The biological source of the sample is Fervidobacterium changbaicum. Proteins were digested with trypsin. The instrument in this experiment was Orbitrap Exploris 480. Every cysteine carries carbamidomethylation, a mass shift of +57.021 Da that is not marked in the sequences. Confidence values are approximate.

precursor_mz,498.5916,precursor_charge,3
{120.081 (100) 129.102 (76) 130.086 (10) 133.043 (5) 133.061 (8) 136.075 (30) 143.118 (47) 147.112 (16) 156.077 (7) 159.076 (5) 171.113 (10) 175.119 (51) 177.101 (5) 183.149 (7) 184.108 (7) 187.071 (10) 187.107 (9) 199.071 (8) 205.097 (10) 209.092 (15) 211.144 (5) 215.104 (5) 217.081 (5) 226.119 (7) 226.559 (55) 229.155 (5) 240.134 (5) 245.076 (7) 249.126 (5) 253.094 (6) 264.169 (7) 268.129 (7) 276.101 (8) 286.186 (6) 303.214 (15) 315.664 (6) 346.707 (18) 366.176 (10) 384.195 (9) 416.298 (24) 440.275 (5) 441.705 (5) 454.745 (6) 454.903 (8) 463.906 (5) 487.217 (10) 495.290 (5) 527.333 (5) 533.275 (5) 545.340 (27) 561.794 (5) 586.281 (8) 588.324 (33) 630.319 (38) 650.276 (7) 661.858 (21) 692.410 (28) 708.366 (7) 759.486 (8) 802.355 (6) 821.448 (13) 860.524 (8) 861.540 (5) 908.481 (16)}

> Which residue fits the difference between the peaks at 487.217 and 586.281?
A difference of 99.064 is observed; it matches valine (V), residue mass 99.068.

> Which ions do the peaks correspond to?
y1 at 175.119, y2 at 303.214, y3 at 416.298, y4 at 545.340, y5 at 692.410, y5++ at 346.707, y6 at 821.448, y7 at 908.481, y7++ at 454.745, y9++ at 561.794, b4 at 487.217, b5 at 586.281, b7 at 802.355, y2-NH3 at 286.186, y4-H2O at 527.333, y4-H2O++ at 264.169, b2-NH3 at 226.119, immonium F at 120.081

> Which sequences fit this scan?
NKEDVSEFEIKR
Reliability: 98%

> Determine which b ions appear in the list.
b4, b5 and b7.

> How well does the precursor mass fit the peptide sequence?
Compared with the calculated m/z (498.5913), the error amounts to +0.5 ppm.

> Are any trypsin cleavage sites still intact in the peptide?
missed=2; after K2 and K11.

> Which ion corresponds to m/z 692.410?
At m/z 692.410 the ion is y5, which denotes the last 5 residues (FEIKR), charge 1+.